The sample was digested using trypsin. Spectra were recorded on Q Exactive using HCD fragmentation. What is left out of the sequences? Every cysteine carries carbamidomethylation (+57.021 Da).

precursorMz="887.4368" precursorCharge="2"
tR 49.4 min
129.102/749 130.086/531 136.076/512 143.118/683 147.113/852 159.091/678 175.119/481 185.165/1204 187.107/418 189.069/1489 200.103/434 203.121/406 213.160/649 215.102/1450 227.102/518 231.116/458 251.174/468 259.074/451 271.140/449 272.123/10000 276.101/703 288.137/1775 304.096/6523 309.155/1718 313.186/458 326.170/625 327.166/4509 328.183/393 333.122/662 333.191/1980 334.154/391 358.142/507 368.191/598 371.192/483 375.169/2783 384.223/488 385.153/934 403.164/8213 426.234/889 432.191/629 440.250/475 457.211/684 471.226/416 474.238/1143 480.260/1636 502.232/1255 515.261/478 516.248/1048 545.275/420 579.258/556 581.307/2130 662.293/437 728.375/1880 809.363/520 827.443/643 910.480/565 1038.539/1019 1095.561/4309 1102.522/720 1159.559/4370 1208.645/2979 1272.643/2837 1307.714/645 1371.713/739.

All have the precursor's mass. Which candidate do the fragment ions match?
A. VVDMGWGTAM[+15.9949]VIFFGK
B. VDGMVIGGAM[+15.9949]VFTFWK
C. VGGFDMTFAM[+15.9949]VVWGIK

Result: B, VDGMVIGGAM[+15.9949]VFTFWK.

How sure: 99%
Assignments: 147.11 -> y1 | 333.19 -> y2 | 480.26 -> y3 | 581.31 -> y4 | 728.38 -> y5 | 827.44 -> y6 | 1159.56 -> y10 | 1272.64 -> y11 | 1371.71 -> y12 | 215.10 -> b2 | 272.12 -> b3 | 403.16 -> b4 | 502.23 -> b5 | 129.10 -> y1-H2O | 130.09 -> y1-NH3 | 910.48 -> y7-CH4SO | 1038.54 -> y9-CH4SO | 1095.56 -> y10-CH4SO | 1208.65 -> y11-CH4SO | 1307.71 -> y12-CH4SO | 385.15 -> b4-H2O | 187.11 -> a2 | 375.17 -> a4 | 474.24 -> a5 | 185.17 -> internal VI-CO | 189.07 -> internal GM | 203.12 -> internal MV-CO | 213.16 -> internal VI | 231.12 -> internal MV | 276.10 -> internal GAM[+15.9949] | 288.14 -> internal GMV | 304.10 -> internal DGM | 333.12 -> internal GGAM[+15.9949] | 334.15 -> internal FW | 159.09 -> W immonium